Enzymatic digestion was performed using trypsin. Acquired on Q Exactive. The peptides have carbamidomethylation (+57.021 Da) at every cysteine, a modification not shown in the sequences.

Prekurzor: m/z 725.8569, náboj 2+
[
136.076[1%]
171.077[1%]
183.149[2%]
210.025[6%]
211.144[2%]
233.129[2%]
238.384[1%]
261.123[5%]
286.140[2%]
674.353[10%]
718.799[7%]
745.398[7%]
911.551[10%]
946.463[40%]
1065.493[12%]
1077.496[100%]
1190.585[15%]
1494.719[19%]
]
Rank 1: YPIMSNALQNSGR (0.90)
Mods: none
Elemental formula: C61H99N19O20S
Theoretical neutral mass: 1449.7034 Da
Backbone bonds with an ion: 5 of 12
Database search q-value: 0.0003
Neutral mass: 1449.699 Da
Labelled peaks: 136.076 [Imm-Y]; 183.149 [internal-PI-CO]; 211.144 [internal-PI]; 233.129 [a2]; 261.123 [b2]; 674.353 [y6]; 745.398 [y7]; 946.463 [y9]; 1077.496 [y10]; 1190.585 [y11]